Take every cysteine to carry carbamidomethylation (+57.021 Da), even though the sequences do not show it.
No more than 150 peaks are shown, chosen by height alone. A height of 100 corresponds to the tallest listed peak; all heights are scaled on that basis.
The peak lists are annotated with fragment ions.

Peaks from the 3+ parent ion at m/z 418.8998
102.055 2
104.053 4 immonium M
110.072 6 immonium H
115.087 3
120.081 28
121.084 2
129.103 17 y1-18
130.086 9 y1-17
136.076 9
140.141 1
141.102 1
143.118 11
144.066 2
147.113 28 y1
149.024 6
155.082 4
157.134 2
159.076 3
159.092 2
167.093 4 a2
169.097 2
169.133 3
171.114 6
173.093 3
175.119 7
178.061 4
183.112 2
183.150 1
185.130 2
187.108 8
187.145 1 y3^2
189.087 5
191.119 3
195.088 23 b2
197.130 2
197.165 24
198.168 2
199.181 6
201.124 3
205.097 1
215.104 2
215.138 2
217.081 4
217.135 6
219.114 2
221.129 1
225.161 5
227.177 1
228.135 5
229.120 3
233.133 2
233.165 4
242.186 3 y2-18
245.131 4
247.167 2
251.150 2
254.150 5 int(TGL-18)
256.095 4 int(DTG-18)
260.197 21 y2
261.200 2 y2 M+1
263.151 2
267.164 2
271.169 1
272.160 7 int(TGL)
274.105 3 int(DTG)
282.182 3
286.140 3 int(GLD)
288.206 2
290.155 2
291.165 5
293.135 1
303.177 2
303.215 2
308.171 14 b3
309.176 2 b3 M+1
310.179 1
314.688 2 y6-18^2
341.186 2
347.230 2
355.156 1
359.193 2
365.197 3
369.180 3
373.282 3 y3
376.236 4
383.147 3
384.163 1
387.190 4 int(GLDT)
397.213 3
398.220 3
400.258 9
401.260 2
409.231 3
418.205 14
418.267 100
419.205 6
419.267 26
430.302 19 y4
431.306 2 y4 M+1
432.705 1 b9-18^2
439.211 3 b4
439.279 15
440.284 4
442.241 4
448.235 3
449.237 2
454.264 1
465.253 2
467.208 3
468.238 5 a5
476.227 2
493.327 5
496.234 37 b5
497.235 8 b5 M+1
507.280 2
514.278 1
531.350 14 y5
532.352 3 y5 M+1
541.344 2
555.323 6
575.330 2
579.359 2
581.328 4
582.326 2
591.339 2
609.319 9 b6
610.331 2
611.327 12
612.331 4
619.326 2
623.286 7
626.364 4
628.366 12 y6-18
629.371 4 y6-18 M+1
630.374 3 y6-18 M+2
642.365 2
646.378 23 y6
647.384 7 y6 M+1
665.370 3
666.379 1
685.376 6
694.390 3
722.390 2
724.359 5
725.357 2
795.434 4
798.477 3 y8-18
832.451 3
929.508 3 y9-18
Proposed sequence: GHIMGLDTGLLK
Assignment confidence: firm
Also possible: none found
Modified residues: none | Monoisotopic mass: 1253.6802 Da | Matched intensity: 37% | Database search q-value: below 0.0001 | Observed mass: 1253.678 Da

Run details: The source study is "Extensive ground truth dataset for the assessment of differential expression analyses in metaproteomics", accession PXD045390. FASP (pure cultures, matrix 1) or S-Trap (matrices 2, 3) lysis and tryptic digestion, C18 desalting; peptides mixed at defined ratios; 1 µg on 75 cm C18 nanoLC, 140 min gradient, Orbitrap Exploris 480 DDA top15. The proteins were cleaved with trypsin. Fragmentation was carried out by HCD, with Orbitrap Exploris 480 as the instrument.